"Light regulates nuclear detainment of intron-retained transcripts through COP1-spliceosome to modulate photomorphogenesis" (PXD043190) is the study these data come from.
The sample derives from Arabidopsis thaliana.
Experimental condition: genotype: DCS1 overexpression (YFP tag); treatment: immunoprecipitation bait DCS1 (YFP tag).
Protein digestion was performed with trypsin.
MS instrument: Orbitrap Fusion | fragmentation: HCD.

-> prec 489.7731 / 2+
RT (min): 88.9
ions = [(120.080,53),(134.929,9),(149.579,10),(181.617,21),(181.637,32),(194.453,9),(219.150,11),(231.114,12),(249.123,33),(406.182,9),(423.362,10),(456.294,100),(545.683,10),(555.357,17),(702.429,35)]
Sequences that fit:
#1 EFFVPALR (prob. 90%)
Theoretical neutral mass: 977.5335 Da | Explained intensity: 67% | Bond coverage: 3 of 7 | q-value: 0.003 | Observed mass: 977.532 Da | Termini: one end was not made by the enzyme | Order taken from the database: E1-F2, P5-R8
Marked peaks:
ion	m/z
y4	456.294
y5	555.357
y6	702.429
b3-H2O	406.182
a2	249.123
immonium F	120.080